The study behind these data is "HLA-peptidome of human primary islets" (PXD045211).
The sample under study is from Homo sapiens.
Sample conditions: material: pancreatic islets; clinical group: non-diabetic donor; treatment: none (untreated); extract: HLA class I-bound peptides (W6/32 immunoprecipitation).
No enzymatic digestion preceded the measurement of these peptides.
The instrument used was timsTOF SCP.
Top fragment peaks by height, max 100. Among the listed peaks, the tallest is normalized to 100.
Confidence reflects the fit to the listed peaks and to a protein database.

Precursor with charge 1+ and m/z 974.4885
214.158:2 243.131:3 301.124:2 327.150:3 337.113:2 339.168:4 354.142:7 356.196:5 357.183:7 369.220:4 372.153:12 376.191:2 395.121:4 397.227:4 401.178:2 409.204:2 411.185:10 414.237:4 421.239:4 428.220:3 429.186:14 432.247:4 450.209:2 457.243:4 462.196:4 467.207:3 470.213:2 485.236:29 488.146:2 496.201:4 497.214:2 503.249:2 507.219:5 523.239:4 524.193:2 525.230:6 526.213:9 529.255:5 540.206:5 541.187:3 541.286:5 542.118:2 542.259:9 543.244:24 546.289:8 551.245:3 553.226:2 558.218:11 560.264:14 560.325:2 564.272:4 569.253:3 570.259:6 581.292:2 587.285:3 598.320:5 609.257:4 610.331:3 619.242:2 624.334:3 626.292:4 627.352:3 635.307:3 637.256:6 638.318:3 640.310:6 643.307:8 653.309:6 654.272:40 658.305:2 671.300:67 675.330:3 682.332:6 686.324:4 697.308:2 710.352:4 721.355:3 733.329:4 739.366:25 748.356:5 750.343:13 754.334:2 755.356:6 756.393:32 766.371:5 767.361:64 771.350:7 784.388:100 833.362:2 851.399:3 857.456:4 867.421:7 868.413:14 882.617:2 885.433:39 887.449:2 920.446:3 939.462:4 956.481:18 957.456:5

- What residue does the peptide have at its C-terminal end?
  Alanine, A.

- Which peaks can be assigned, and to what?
  784.388: b7
671.300: b6
767.361: b7-NH3
654.272: b6-NH3
885.433: b8
756.393: a7
485.236: internal-IENQ
543.244: b5
956.481: prec-H2O
868.413: b8-NH3
372.153: internal-ENQ
411.185: b4-H2O
526.213: b5-NH3
546.289: y5
643.307: a6
357.183: internal-IEN
867.421: b8-H2O
354.142: internal-ENQ-H2O
525.230: b5-H2O
957.456: prec-NH3
766.371: b7-H2O
529.255: y5-NH3
356.196: internal-NQI
414.237: y4-H2O
432.247: y4
339.168: internal-IEN-H2O
457.243: internal-NQIT
675.330: y6
243.131: internal-EI
658.305: y6-NH3

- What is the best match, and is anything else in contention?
  GEIENQITA (0.99)

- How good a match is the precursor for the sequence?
  Calculated m/z 974.4789 implies an error of +9.8 ppm.